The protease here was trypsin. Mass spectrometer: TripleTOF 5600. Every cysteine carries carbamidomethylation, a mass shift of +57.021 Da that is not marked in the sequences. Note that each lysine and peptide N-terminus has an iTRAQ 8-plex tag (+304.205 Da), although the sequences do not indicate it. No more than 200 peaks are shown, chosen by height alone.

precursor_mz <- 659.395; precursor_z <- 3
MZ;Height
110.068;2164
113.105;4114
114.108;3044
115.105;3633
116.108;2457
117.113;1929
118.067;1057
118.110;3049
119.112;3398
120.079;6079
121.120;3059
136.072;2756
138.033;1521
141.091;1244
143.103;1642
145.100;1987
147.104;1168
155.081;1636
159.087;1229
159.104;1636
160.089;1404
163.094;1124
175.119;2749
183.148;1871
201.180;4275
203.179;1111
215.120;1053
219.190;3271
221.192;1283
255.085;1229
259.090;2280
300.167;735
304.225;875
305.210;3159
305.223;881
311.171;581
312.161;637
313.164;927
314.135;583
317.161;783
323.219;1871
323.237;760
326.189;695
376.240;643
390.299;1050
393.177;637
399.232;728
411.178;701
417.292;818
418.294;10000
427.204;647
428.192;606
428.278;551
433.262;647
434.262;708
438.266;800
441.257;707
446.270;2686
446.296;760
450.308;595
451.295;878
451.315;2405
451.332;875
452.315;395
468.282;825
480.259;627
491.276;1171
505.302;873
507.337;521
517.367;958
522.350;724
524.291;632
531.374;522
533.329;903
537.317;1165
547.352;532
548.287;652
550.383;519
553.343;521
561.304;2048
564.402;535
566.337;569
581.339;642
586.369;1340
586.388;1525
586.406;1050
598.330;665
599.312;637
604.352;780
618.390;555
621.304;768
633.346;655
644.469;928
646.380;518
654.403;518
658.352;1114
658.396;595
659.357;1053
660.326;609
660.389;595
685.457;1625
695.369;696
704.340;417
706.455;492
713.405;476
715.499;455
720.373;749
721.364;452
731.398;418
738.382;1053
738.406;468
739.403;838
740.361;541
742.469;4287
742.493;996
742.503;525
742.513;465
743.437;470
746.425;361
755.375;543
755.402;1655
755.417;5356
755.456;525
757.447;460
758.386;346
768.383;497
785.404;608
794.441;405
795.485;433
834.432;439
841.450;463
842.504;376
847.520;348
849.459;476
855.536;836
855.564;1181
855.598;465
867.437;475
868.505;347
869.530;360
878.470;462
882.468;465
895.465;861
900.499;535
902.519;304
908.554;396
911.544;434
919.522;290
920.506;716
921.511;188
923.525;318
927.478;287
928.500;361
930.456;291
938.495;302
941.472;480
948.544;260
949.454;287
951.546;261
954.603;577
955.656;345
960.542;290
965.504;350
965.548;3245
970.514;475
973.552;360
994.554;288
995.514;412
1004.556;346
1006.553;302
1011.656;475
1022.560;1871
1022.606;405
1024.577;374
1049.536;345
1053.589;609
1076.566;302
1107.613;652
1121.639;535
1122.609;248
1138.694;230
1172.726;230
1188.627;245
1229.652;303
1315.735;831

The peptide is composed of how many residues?
Peptide length = 17 residues.

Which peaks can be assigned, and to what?
y1 at 175.119 | y4 at 446.270 | y5 at 561.304 | y7 at 755.402 | y8 at 868.505 | y9 at 965.548 | y10 at 1022.560 | y11 at 1121.639 | y13^2 at 646.380 | b1 at 418.294 | b3 at 586.388 | b4 at 685.457 | b5 at 742.469 | b6 at 855.564 | b8 at 1011.656 | y7-NH3 at 738.382 | y10-H2O at 1004.556 | a1 at 390.299 | int PDT at 314.135 | intact tag at 305.210 | reporter at 113.105 | reporter at 114.108 | reporter at 115.105 | reporter at 116.108 | reporter at 117.113 | reporter at 118.110 | reporter at 119.112 | reporter at 121.120

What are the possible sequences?
#1 LPAVGLVGPIPPDTIGR	99%

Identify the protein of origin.
Protein kinase domain-containing protein (Ahy_A01g000383, A0A445EKE5), residues 74 to 90; it is shared, with other genes numbering 1.

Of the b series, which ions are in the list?
b1, b3, b4, b5, b6 and b8.

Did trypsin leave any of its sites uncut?
No, none.